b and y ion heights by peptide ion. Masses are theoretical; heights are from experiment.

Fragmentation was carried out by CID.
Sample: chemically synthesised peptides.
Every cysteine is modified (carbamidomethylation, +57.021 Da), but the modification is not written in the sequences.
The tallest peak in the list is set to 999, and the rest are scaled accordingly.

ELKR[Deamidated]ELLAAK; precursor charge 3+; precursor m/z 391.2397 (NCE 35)
(147.11;20) [y1]
(201.64;100) [y4²⁺]
(218.15;60) [y2]
(258.18;80) [y5²⁺]
(289.19;500) [y3]
(371.23;270) [b3]
(385.72;999) [b6²⁺]
(402.27;589) [y4]
(465.29;60) [y8²⁺]
(515.36;110) [y5]
(644.40;20) [y6]

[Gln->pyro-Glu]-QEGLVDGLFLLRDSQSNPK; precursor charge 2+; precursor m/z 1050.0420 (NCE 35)
(411.19;50) [b4]
(445.24;20) [y4]
(510.26;50) [b5]
(625.28;20) [b6]
(652.85;20) [y11²⁺]
(660.33;130) [y6]
(682.30;40) [b7]
(737.90;999) [y13²⁺]
(775.36;40) [y7]
(795.39;80) [b8]
(844.95;10) [y15²⁺]
(930.00;50) [y17²⁺]
(931.46;50) [y8]
(942.46;40) [b9]
(1044.54;20) [y9]
(1157.63;50) [y10]
(1304.70;50) [y11]
(1324.73;30) [b12]
(1439.75;140) [b13]
(1474.80;20) [y13]
(1526.78;20) [b14]
(1589.83;20) [y14]
(1654.84;20) [b15]
(1741.88;20) [b16]
(1855.92;120) [b17]

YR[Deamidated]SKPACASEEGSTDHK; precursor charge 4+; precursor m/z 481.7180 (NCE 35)
(250.63;20) [y4²⁺]
(284.17;50) [y2]
(294.14;40) [y5²⁺]
(321.16;70) [b2]
(322.65;170) [y6²⁺]
(352.69;10) [b6²⁺]
(387.17;70) [y7²⁺]
(399.20;30) [y3]
(408.19;20) [b3]
(427.52;10) [b11³⁺]
(432.71;20) [b7²⁺]
(446.53;20) [b12³⁺]
(451.70;20) [y8²⁺]
(463.53;50) [y13³⁺]
(495.21;30) [y9²⁺]
(500.25;90) [y4]
(506.23;20) [y14³⁺]
(511.74;20) [b9²⁺]
(530.73;60) [y10²⁺]
(535.24;999) [y15³⁺]
(576.26;180) [b10²⁺]
(587.28;100) [y5]
(593.25;40) [b16³⁺]
(610.75;30) [y11²⁺]
(640.78;60) [b11²⁺]
(644.30;110) [y6]
(646.26;20) [y12²⁺]
(669.29;40) [b12²⁺]
(694.79;370) [y13²⁺]
(704.37;20) [b6]
(773.34;20) [y7]
(820.85;10) [b15²⁺]

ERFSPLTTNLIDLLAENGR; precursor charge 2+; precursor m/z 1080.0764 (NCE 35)
(346.18;60) [y3]
(475.23;30) [y4]
(520.25;20) [b4]
(546.26;60) [y5]
(659.35;30) [y6]
(694.36;10) [b12²⁺]
(730.39;30) [b6]
(772.43;999) [y7]
(831.44;10) [b7]
(887.46;60) [y8]
(932.48;10) [b8]
(1000.54;50) [y9]
(1015.56;440) [y18²⁺]
(1046.53;20) [b9]
(1113.63;40) [y10]
(1159.61;10) [b10]
(1227.67;50) [y11]
(1272.69;40) [b11]
(1328.72;50) [y12]
(1387.72;669) [b12]
(1429.76;40) [y13]
(1500.81;20) [b13]
(1613.89;20) [b14]
(1639.90;40) [y15]
(1684.93;30) [b15]
(1726.93;30) [y16]
(1813.97;60) [b16]
(1874.00;30) [y17]
(1985.03;10) [b18]

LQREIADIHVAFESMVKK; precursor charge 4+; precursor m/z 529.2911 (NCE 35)
(242.15;10) [b2]
(253.16;20) [y4²⁺]
(264.15;10) [b4²⁺]
(275.21;20) [y2]
(296.68;210) [y5²⁺]
(320.69;30) [b5²⁺]
(356.21;30) [b6²⁺]
(359.53;40) [b9³⁺]
(361.20;20) [y6²⁺]
(374.28;120) [y3]
(392.56;140) [b10³⁺]
(398.25;20) [b3]
(413.72;50) [b7²⁺]
(416.23;70) [b11³⁺]
(430.24;999) [y11³⁺]
(434.73;40) [y7²⁺]
(465.26;20) [b12³⁺]
(468.58;40) [y12³⁺]
(470.27;60) [b8²⁺]
(492.26;40) [y13³⁺]
(505.32;120) [y4]
(508.27;70) [b13³⁺]
(519.79;320) [y9²⁺]
(538.80;80) [b9²⁺]
(580.96;20) [b15³⁺]
(588.33;290) [b10²⁺]
(592.35;210) [y5]
(623.85;250) [b11²⁺]
(625.00;190) [y16³⁺]
(640.38;40) [b5]
(644.86;100) [y11²⁺]
(656.68;20) [b17³⁺]
(667.69;220) [y17³⁺]
(697.38;240) [b12²⁺]
(702.37;210) [y12²⁺]
(711.41;20) [b6]
(721.39;50) [y6]
(737.89;120) [y13²⁺]
(761.90;370) [b13²⁺]
(794.43;20) [y14²⁺]
(805.42;110) [b14²⁺]
(826.44;460) [b7]
(868.46;40) [y7]
(870.94;20) [b15²⁺]
(920.47;60) [b16²⁺]
(939.50;110) [y8]
(1038.57;10) [y9]

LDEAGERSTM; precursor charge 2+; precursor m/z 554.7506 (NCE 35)
(229.12;370) [b2]
(251.11;100) [y2]
(312.14;10) [y5²⁺]
(338.14;60) [y3]
(340.66;30) [y6²⁺]
(358.16;200) [b3]
(386.19;20) [b7²⁺]
(429.20;360) [b4]
(429.70;40) [b8²⁺]
(440.70;110) [y8²⁺]
(480.23;350) [b9²⁺]
(486.22;80) [b5]
(494.24;270) [y4]
(498.21;40) [y9²⁺]
(615.26;80) [b6]
(623.28;160) [y5]
(680.30;999) [y6]
(751.34;509) [y7]
(771.36;190) [b7]
(858.40;160) [b8]
(880.38;509) [y8]
(959.44;360) [b9]
(995.41;90) [y9]

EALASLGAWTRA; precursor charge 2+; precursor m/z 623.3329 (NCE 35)
(201.09;30) [b2]
(246.16;140) [y2]
(314.17;70) [b3]
(331.17;20) [y6²⁺]
(347.20;180) [y3]
(385.21;70) [b4]
(387.72;20) [y7²⁺]
(431.23;20) [y8²⁺]
(466.75;40) [y9²⁺]
(472.24;140) [b5]
(523.29;70) [y10²⁺]
(533.28;340) [y4]
(558.81;40) [y11²⁺]
(578.81;999) [b11²⁺]
(585.32;310) [b6]
(604.32;310) [y5]
(642.35;60) [b7]
(661.34;659) [y6]
(713.38;150) [b8]
(774.43;270) [y7]
(861.46;290) [y8]
(899.46;80) [b9]
(932.49;160) [y9]
(1000.51;90) [b10]
(1045.58;50) [y10]
(1116.62;20) [y11]

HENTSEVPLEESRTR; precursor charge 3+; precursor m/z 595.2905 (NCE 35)
(260.15;30) [y4²⁺]
(267.11;120) [b2]
(324.67;30) [y5²⁺]
(381.15;20) [b3]
(482.20;20) [b4]
(494.26;80) [y8²⁺]
(519.30;30) [y4]
(543.80;200) [y9²⁺]
(568.76;30) [b10²⁺]
(569.23;30) [b5]
(608.32;20) [y10²⁺]
(648.34;20) [y5]
(651.84;70) [y11²⁺]
(698.27;60) [b6]
(702.36;190) [y12²⁺]
(754.85;10) [b13²⁺]
(759.38;999) [y13²⁺]
(777.38;30) [y6]
(797.34;70) [b7]
(805.38;30) [b14²⁺]
(823.90;789) [y14²⁺]
(987.52;30) [y8]
(1265.56;10) [b11]

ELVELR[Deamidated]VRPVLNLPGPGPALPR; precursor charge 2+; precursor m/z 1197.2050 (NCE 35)
(385.26;30) [y3]
(456.29;20) [y4]
(471.24;40) [b4]
(544.81;10) [y11²⁺]
(553.35;20) [y5]
(584.33;20) [b5]
(610.37;10) [y6]
(699.42;10) [y14²⁺]
(707.42;100) [y7]
(710.42;10) [b12²⁺]
(764.44;20) [y8]
(777.47;200) [y15²⁺]
(827.00;579) [y16²⁺]
(861.49;500) [y9]
(905.54;40) [y17²⁺]
(921.04;10) [b17²⁺]
(962.09;999) [y18²⁺]
(974.58;180) [y10]
(996.58;140) [b8]
(1005.08;20) [b19²⁺]
(1026.61;30) [y19²⁺]
(1061.62;50) [b20²⁺]
(1076.14;20) [y20²⁺]
(1088.62;140) [y11]
(1110.15;50) [b21²⁺]
(1132.68;360) [y21²⁺]
(1201.71;60) [y12]
(1300.77;30) [y13]
(1305.79;30) [b11]
(1397.83;869) [y14]
(1419.83;70) [b12]
(1532.92;140) [b13]
(1553.93;280) [y15]
(1653.00;80) [y16]
(1686.99;70) [b15]
(1841.06;20) [b17]

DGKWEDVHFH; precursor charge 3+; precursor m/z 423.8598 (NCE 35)
(156.08;57) [y1]
(173.06;57) [b2]
(220.61;216) [y3²⁺]
(244.12;34) [b4²⁺]
(270.14;999) [y4²⁺]
(301.15;57) [b3]
(303.15;136) [y2]
(308.64;23) [b5²⁺]
(327.65;272) [y5²⁺]
(366.15;91) [b6²⁺]
(392.17;79) [y6²⁺]
(415.69;363) [b7²⁺]
(440.20;227) [y3]
(484.22;170) [b8²⁺]
(485.21;363) [y7²⁺]
(487.23;45) [b4]
(539.27;34) [y4]
(549.26;216) [y8²⁺]
(557.75;68) [b9²⁺]
(577.77;102) [y9²⁺]
(616.27;79) [b5]
(654.30;57) [y5]
(731.30;488) [b6]
(830.37;23) [b7]

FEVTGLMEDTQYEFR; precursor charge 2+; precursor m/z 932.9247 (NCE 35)
(277.12;30) [b2]
(322.19;410) [y2]
(376.19;50) [b3]
(451.23;210) [y3]
(477.23;210) [b4]
(479.72;70) [y7²⁺]
(534.26;20) [b5]
(614.29;500) [y4]
(647.34;70) [b6]
(694.81;40) [y11²⁺]
(742.35;350) [y5]
(745.34;140) [y12²⁺]
(778.38;50) [b7]
(843.40;80) [y6]
(859.39;30) [y14²⁺]
(907.42;40) [b8]
(958.43;30) [y7]
(1087.47;40) [y8]
(1123.50;200) [b10]
(1251.56;260) [b11]
(1388.62;999) [y11]
(1414.62;220) [b12]
(1489.66;20) [y12]
(1543.66;190) [b13]
(1690.73;120) [b14]

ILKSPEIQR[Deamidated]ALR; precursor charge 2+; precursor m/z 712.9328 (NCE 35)
(227.18;20) [b2]
(288.20;30) [y2]
(355.27;140) [b3]
(359.24;70) [y3]
(442.30;450) [b4]
(492.29;20) [y8²⁺]
(516.33;40) [y4]
(535.80;30) [y9²⁺]
(539.36;10) [b5]
(569.33;30) [b10²⁺]
(599.85;559) [y10²⁺]
(644.38;50) [y5]
(656.39;80) [y11²⁺]
(668.40;30) [b6]
(757.47;60) [y6]
(781.48;30) [b7]
(886.51;30) [y7]
(909.54;20) [b8]
(983.56;999) [y8]
(1070.60;829) [y9]
(1137.66;30) [b10]
(1198.69;80) [y10]
(1250.75;50) [b11]